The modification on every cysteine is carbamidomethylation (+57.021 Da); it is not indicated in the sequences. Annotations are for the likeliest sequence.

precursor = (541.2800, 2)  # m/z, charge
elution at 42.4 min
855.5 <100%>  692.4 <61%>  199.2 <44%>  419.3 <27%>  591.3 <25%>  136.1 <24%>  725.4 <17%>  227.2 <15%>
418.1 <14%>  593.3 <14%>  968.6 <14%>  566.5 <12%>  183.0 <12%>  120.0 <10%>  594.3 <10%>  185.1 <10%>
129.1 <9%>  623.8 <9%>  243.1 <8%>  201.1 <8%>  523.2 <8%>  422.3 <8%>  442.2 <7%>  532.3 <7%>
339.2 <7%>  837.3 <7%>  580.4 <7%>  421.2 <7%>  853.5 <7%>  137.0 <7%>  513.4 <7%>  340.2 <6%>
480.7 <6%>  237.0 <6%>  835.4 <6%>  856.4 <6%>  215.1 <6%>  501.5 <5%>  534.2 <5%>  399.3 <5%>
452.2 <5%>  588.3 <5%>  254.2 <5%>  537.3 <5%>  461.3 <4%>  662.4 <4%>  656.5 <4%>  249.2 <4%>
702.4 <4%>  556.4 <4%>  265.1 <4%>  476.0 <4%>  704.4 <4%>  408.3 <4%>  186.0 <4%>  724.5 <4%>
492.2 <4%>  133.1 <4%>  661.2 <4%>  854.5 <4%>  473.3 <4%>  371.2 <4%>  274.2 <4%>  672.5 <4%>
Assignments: 185.1 is y1 +R(+10), 419.3 is y3 +FS, 534.2 is y4 +D, 591.3 is y5 +G, 692.4 is y6 +T, 855.5 is y7 +Y, 968.6 is y8 +L, 227.2 is b2 +LL, 254.2 is y2-H2O, 837.3 is y7-H2O, 473.3 is b4-H2O, 199.2 is a2, 532.3 is precursor-H2O^2, 120.0 is imm F, 136.1 is imm Y, 856.4 is y7 isotope
Putative peptide: LLYTGDFSR(+10)
Conf.: 99%
Molecular formula: C43[13C]6H74N8[15N]4O15; Calculated mass: 1080.5479 Da; Precursor error: -2.3 ppm; Cleavages seen: 7 of 8; Organism: Homo sapiens; Observed mass: 1080.545 Da; Order not fixed by the main ion series: F7-S8

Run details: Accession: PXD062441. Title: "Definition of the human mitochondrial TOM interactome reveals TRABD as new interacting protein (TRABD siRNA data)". Organism(s): Homo sapiens. Conditions of this sample: strain: HEK293 Flp-In T-REx; material: whole cell lysate; medium: SILAC DMEM high glucose with 10% dialyzed FBS; time: 72 h after siRNA transfection; silac mix: TRABD siRNA versus non-targeting siRNA. Proteolysis: trypsin. Instrument used: Orbitrap Ascend. Fragmentation used: HCD. Expect fragment mass errors of up to 0.5 m/z.